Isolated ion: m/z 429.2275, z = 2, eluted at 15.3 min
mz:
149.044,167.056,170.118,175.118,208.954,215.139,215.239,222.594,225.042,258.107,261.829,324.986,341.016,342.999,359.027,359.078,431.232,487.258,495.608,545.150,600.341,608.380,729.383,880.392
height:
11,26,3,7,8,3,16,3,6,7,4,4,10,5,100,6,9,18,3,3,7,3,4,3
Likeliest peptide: GAEIGPGTR
Reliability: very high, 99%
Could also be: none close
Modifications: none | Elemental formula: C35H60N12O13 | Calculated mass: 856.4403 Da | Error: +0.2 ppm | Share of listed intensity explained: 16% | Backbone bonds with an ion: 4 of 8 | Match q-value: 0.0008 | From protein: Mannose-1-phosphate guanylyltransferase (manB, L7N6A5) | Residues: 276-284 | Stretches of unproven order: G1-A2, G5-T8
Assignments:
y1 175.118
y5 487.258
y6 600.341
y7 729.383
b3 258.107

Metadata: Taxonomy: Mycobacterium tuberculosis. Peptides were generated by digestion with trypsin. Measured on Q Exactive.